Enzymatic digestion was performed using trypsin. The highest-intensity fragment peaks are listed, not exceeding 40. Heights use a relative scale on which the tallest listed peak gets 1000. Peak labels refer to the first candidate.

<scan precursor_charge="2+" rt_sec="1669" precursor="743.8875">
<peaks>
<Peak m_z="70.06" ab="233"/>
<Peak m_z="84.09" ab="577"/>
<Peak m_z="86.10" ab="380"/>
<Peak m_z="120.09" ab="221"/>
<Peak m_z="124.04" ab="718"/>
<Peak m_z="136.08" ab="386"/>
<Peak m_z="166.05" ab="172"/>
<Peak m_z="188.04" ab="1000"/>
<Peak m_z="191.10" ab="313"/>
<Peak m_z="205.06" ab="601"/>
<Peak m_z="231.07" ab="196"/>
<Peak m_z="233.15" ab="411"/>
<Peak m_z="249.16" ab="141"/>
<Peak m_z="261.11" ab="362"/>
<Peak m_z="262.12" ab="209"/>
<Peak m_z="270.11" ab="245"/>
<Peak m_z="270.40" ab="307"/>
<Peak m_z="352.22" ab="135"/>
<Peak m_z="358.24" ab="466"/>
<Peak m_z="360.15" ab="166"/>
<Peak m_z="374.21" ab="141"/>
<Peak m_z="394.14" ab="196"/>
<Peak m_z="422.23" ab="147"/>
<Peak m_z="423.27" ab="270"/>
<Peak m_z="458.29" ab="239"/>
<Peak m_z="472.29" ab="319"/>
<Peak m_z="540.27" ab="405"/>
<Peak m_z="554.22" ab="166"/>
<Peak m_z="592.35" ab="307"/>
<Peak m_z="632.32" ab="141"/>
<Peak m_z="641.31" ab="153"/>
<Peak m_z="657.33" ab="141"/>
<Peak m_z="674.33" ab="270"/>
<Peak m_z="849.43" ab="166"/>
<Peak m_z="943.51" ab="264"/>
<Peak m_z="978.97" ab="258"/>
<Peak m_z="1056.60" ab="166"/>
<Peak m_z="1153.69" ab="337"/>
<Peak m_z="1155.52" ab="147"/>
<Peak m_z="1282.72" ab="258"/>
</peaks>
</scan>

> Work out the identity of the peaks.
423.27 = y3; 943.51 = y7; 472.29 = y7^2+; 1056.60 = y8; 1153.69 = y9; 1282.72 = y10; 205.06 = b2; 641.31 = b6; 270.11 = b3-CH4SO; 374.21 = internal LPY; 86.10 = imm(L/I)

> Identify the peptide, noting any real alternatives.
GM[+15.9949]EPLPYIFYLK
Confidence in the match: 99%
Alternatives: none

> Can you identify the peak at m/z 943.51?
You are looking at y7 at m/z 943.51, which corresponds to the last 7 residues (PYIFYLK), charge 1+.

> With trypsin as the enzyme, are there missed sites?
No site was missed.

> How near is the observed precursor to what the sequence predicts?
The expected m/z is 743.8862, making the error +1.8 ppm.

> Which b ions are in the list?
b2 and b6.